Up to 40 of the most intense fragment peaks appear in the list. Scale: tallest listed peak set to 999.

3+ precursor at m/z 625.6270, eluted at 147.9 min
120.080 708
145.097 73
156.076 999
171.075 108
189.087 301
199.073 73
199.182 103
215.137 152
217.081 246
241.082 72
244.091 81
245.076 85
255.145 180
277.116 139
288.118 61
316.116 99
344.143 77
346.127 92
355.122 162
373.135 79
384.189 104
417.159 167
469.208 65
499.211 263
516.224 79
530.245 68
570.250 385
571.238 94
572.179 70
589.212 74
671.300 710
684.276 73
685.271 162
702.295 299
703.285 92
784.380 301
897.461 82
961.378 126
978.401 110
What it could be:
* SEEENLFEIITADEVH, very strong
Mods: none; Chemical formula: C81H123N19O32; Bonds covered: 12 of 15; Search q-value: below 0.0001; From protein: Pleckstrin (PLEK, P08567); Neutral mass: 1873.859 Da; Specificity: one end was not made by the enzyme
Peak identities:
156.08 → y1
255.15 → y2
384.19 → y3
499.21 → y4
570.25 → y5
671.30 → y6
784.38 → y7
897.46 → y8
217.08 → b2
346.13 → b3
589.21 → b5
702.30 → b6
978.40 → b8
199.07 → b2-H2O
572.18 → b5-NH3
684.28 → b6-H2O
685.27 → b6-NH3
961.38 → b8-NH3
189.09 → a2
215.14 → int IT
244.09 → int EN
245.08 → int DE
277.12 → int FE
288.12 → int TAD
344.14 → int DEV
355.12 → int EEN-H2O
373.14 → int EEN
417.16 → int TADE
120.08 → Imm-F

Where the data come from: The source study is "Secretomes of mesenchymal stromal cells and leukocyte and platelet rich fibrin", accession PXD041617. Species sampled: Homo sapiens. The sample: material: L-PRF conditioned medium; extract: conditioned medium, 3 kDa ultrafiltration. Proteins were proteolysed with trypsin. MS/MS on LTQ Orbitrap Elite, fragmentation by HCD.